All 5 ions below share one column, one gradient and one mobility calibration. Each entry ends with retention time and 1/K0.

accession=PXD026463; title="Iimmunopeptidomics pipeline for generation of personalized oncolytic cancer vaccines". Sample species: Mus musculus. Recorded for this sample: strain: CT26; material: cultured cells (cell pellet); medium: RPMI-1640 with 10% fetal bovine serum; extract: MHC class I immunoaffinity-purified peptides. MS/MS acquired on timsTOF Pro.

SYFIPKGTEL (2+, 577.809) RT 20.5 min; 1/K0 = 0.919
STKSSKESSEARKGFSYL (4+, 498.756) RT 10.8 min; 1/K0 = 0.846
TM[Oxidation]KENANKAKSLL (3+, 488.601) RT 9.4 min; 1/K0 = 0.828
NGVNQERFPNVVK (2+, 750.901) RT 13.8 min; 1/K0 = 1.053
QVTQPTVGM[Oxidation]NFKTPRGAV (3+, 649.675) RT 15.3 min; 1/K0 = 0.952